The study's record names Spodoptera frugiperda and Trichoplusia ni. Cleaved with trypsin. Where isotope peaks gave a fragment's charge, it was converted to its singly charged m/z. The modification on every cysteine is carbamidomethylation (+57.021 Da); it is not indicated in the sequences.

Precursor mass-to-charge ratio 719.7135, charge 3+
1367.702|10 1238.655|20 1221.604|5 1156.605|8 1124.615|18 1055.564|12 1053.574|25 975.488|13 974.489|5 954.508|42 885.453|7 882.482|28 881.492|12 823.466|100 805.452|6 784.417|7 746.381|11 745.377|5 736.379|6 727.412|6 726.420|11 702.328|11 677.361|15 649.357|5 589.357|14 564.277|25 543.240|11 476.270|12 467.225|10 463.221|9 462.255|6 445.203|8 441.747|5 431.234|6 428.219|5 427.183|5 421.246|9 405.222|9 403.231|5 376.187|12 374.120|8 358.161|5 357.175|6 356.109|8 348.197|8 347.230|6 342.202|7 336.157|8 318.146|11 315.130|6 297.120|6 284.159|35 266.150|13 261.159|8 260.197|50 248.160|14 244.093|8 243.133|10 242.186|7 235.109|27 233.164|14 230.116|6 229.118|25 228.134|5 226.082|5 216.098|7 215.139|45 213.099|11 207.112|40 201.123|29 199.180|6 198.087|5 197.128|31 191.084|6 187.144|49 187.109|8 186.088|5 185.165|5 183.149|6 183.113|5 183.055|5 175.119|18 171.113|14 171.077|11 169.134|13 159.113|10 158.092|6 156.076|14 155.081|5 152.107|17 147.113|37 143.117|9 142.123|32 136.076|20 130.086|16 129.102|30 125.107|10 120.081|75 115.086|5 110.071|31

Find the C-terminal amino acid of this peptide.
Lysine [K].

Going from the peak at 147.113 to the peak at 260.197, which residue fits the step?
A gap of 113.084 fits leucine or isoleucine (L/I), residue mass 113.084.

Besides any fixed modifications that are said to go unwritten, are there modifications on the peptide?
Nope.

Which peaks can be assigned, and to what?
[(147.113, "y1+"), (260.197, "y2+"), (476.270, "y4+"), (589.357, "y5+"), (726.420, "y6+"), (823.466, "y7+"), (954.508, "y8+"), (1053.574, "y9+"), (1124.615, "y10+"), (1238.655, "y11+"), (1367.702, "y12+"), (215.139, "b2+"), (129.102, "y1-H2O+"), (130.086, "y1-NH3+"), (242.186, "y2-H2O+"), (805.452, "y7-H2O+"), (403.231, "y7-H2O++"), (197.128, "b2-H2O+"), (284.159, "b3-H2O+"), (431.234, "b4-H2O+"), (187.144, "a2+"), (143.117, "int AV-CO"), (158.092, "int NA-CO"), (171.113, "int AV"), (186.088, "int NA"), (201.123, "int LD-CO"), (207.112, "int SF-CO"), (216.098, "int EN-CO"), (226.082, "int EN-H2O"), (229.118, "int LD"), (233.164, "int FL-CO"), (235.109, "int SF"), (243.133, "int LE"), (244.093, "int EN"), (261.159, "int FL"), (297.120, "int ENA-H2O"), (315.130, "int ENA"), (318.146, "int TSF-H2O"), (336.157, "int TSF"), (342.202, "int LDL"), (357.175, "int LEN"), (358.161, "int DLE"), (376.187, "int FLD"), (463.221, "int SFLD"), (467.225, "int HLTD"), (564.277, "int PHLTD"), (677.361, "int PHLTDL"), (110.071, "immonium H"), (120.081, "immonium F")]

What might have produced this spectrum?
- LTSFLDLENAVMPHLTDLK, probability 99%